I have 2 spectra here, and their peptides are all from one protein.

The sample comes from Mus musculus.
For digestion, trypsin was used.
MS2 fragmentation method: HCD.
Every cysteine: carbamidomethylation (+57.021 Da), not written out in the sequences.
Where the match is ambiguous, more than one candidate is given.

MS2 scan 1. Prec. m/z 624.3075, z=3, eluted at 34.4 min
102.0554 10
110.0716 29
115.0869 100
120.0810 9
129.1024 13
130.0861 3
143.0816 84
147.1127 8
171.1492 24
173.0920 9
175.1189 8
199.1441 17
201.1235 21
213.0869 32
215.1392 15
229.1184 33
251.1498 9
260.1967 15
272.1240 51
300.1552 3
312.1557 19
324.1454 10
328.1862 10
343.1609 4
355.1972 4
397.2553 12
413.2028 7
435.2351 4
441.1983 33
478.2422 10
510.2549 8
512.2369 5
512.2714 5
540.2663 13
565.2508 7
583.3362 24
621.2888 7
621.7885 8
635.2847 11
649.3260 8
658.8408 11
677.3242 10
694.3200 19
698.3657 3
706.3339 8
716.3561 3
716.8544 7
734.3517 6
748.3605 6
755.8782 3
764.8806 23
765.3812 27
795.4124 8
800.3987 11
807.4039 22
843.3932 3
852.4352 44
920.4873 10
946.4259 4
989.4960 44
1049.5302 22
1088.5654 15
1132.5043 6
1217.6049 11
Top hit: [+43.0058]-VEAPDVEVHGPDWHLK
Assignment confidence: 0.85
Fragment assignments:
immonium E: 102.0554
immonium H: 110.0716
a1: 115.0869
y1-H2O: 129.1024
y1-NH3: 130.0861
b1: 143.0816
y1: 147.1127
int. VE-CO: 201.1235
int. PD: 213.0869
int. VE: 229.1184
int. HL: 251.1498
y2: 260.1967
b2: 272.1240
int. PDV: 312.1557
int. WH: 324.1454
int. VEV: 328.1862
b3: 343.1609
y3: 397.2553
int. PDVE: 441.1983
y13 3+: 510.2549
int. PDVEV: 540.2663
y4: 583.3362
y11 2+: 658.8408
int. PDVEVH: 677.3242
y5: 698.3657
y12 2+: 716.3561
y13-H2O 2+: 755.8782
y13 2+: 764.8806
y13 2+ iso1: 765.3812
y6: 795.4124
y14 2+: 800.3987
y7: 852.4352
y8: 989.4960
y9: 1088.5654
y10: 1217.6049

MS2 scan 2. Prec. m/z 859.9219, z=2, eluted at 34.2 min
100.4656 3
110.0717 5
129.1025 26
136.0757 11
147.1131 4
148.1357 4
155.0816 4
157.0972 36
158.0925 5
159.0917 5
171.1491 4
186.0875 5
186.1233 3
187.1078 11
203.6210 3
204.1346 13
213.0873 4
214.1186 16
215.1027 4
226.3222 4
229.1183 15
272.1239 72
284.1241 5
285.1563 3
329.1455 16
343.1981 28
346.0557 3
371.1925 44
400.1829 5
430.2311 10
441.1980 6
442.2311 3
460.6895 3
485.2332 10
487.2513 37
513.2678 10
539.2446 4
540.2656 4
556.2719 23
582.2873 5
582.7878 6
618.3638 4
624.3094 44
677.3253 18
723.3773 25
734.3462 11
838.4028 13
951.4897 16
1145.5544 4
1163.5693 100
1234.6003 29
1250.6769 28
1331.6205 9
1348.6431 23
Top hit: [+43.0058]-LDVNAPDIDVHGPEGK
Assignment confidence: 0.90
Fragment assignments:
immonium H: 110.0717
a1: 129.1025
y1: 147.1131
int. GP: 155.0816
b1: 157.0972
int. NA-CO: 158.0925
int. NA: 186.0875
y2-H2O: 186.1233
y2-NH3: 187.1078
y2: 204.1346
int. PD: 213.0873
int. VN: 214.1186
int. DV: 215.1027
int. DI: 229.1183
b2: 272.1239
int. APD: 284.1241
int. VNA: 285.1563
int. DVN: 329.1455
a3: 343.1981
b3: 371.1925
int. DVNA: 400.1829
y4: 430.2311
int. PDID: 441.1980
b4: 485.2332
y5: 487.2513
b5-NH3: 539.2446
int. PDIDV: 540.2656
b5: 556.2719
y11 2+: 582.2873
y11 2+ iso1: 582.7878
y6: 624.3094
int. PDIDVH: 677.3253
y7: 723.3773
y8: 838.4028
y9: 951.4897
y11-H2O: 1145.5544
y11: 1163.5693
y12: 1234.6003
y13-NH3: 1331.6205
y13: 1348.6431

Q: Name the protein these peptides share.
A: AHNAK nucleoprotein (Ahnak, E9Q616).